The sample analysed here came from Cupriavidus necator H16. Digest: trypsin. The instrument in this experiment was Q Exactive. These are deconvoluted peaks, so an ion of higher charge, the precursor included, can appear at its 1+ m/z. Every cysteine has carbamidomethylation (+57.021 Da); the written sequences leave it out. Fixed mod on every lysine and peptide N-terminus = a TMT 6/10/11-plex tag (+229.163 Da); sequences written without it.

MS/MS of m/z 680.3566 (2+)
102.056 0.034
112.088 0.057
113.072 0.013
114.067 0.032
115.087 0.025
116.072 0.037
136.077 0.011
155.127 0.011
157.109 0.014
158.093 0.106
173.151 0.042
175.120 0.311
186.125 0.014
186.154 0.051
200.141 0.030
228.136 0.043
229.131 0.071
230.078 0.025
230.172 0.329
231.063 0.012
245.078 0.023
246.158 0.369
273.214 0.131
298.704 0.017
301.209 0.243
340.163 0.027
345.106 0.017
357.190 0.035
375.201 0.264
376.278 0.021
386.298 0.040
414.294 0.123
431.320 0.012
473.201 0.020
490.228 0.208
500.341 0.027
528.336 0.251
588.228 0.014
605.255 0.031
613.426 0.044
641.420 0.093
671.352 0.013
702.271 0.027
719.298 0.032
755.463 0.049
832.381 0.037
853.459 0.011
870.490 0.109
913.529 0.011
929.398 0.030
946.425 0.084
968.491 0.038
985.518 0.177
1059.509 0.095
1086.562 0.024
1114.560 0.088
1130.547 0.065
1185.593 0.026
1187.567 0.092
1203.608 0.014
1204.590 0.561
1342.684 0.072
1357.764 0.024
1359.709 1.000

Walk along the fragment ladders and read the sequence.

Given a precursor m/z of 680.3566 and a charge of 2+, the neutral mass equals 1358.699 Da.

For the y series, read from the C-terminus and start from water plus a proton (19.018):
y1 175.120: +156.102 = R
y2 246.158: +71.038 = A
y3 375.201: +129.043 = E
y4 490.228: +115.027 = D
y5 605.255: +115.027 = D
y6 719.298: +114.043 = N
y7 832.381: +113.083 = L/I
y8 946.425: +114.044 = N
y9 1059.509: +113.084 = L/I
Last y ion to whole peptide (MH+): 300.20 = A with the terminal +229.16

b ions in order from the N-terminus, measured from a proton (1.007):
b1 301.209: +300.202 = A with the terminal +229.16
b2 414.294: +113.085 = L/I
b3 528.336: +114.042 = N
b4 641.420: +113.084 = L/I
b5 755.463: +114.043 = N
b6 870.490: +115.027 = D
b7 985.518: +115.028 = D
b8 1114.560: +129.042 = E
b9 1185.593: +71.033 = A
MH+ - H2O - last b ion: 156.10 = R

The spectrum matches ALNINDDEAR, whose calculated mass is 1358.699 Da. The mass differences alone cannot distinguish L from I.

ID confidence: confident
Peaks accounted for: 102.056 = imm. E; 112.088 = imm. R-NH3; 157.109 = y1-H2O; 158.093 = y1-NH3; 175.120 = y1; 200.141 = int LN-CO; 228.136 = int LN; 229.131 = y2-NH3; 230.078 = int ND; 230.172 = cleaved tag; 231.063 = int DD; 245.078 = int DE; 246.158 = y2; 273.214 = a1; 301.209 = b1; 345.106 = int NDD; 357.190 = y3-H2O; 375.201 = y3; 386.298 = a2; 414.294 = b2; 473.201 = y4-NH3; 490.228 = y4; 500.341 = a3; 528.336 = b3; 588.228 = y5-NH3; 605.255 = y5; 613.426 = a4; 641.420 = b4; 671.352 = p-H2O++; 702.271 = y6-NH3; 719.298 = y6; 755.463 = b5; 832.381 = y7; 853.459 = b6-NH3; 870.490 = b6; 929.398 = y8-NH3; 946.425 = y8; 968.491 = b7-NH3; 985.518 = b7; 1059.509 = y9; 1086.562 = a8; 1114.560 = b8; 1185.593 = b9; 1359.709 = p